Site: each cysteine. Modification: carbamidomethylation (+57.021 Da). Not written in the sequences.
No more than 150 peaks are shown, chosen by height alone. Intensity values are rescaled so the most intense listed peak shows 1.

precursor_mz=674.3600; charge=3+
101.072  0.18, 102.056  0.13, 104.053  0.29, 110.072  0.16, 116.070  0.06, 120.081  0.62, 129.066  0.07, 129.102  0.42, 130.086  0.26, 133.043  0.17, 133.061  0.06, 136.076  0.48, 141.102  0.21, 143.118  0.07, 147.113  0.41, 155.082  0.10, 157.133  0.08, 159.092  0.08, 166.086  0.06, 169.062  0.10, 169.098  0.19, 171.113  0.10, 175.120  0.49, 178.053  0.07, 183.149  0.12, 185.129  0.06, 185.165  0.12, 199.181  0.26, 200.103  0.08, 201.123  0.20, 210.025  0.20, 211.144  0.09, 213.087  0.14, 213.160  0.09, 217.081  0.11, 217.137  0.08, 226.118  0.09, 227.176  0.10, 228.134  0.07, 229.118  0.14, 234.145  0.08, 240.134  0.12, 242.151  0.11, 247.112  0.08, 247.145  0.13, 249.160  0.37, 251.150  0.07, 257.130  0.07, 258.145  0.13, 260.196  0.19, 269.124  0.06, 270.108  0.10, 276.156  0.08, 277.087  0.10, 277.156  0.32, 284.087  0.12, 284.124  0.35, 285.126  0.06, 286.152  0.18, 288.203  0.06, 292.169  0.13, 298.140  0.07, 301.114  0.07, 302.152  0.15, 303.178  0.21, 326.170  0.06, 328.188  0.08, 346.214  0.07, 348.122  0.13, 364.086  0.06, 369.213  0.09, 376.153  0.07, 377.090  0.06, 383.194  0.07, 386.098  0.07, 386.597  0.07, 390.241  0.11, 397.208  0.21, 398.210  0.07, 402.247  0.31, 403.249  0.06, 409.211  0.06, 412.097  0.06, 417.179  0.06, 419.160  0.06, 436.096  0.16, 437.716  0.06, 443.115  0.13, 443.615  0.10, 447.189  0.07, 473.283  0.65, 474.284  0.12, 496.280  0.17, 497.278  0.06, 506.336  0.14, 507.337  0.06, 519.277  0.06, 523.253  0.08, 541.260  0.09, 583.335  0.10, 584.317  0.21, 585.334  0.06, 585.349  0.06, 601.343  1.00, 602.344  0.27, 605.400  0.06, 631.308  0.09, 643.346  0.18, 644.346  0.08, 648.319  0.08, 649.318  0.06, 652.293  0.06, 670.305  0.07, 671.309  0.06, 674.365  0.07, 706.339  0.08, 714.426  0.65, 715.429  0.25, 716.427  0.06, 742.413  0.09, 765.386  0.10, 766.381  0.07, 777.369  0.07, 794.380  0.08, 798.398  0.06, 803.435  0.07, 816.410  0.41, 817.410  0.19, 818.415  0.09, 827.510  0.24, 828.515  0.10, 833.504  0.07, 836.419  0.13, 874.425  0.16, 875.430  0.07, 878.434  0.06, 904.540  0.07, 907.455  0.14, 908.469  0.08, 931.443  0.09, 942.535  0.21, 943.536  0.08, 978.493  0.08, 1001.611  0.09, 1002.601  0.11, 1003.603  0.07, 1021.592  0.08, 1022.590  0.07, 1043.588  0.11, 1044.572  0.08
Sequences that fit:
- LYIVM(ox)EAAATDLLQAVQR (prob. 99%)
Molecular formula: C89H149N23O28S | Calculated mass: 2020.0663 Da | Protein match: Testis-specific serine/threonine-protein kinase 6 (TSSK6, Q9BXA6) | Organism: Homo sapiens | Order not shown by the fragments: L1-Y2, V4-E6
Peaks accounted for: 175.120 is y1, 303.178 is y2, 402.247 is y3, 473.283 is y4, 601.343 is y5, 714.426 is y6, 827.510 is y7, 942.535 is y8, 1043.588 is y9, 277.156 is b2, 390.241 is b3, 765.386 is b6, 836.419 is b7, 907.455 is b8, 978.493 is b9, 286.152 is y2-NH3, 584.317 is y5-NH3, 249.160 is a2, 674.365 is prec+++, 348.122 is int. M(ox)EA, 376.153 is int. VM(ox)E, 419.160 is int. M(ox)EAA, 447.189 is int. VM(ox)EA, 101.072 is imm. Q, 102.056 is imm. E, 104.053 is imm. M, 136.076 is imm. Y, 403.249 is y3 M+1, 474.284 is y4 M+1, 602.344 is y5 M+1, 715.429 is y6 M+1, 716.427 is y6 M+2, 828.515 is y7 M+1, 943.536 is y8 M+1

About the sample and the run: Origin (species): Homo sapiens. Sample conditions: material: ejaculated spermatozoa. Peptides were generated by digestion with trypsin. For these spectra the fragmentation method was HCD.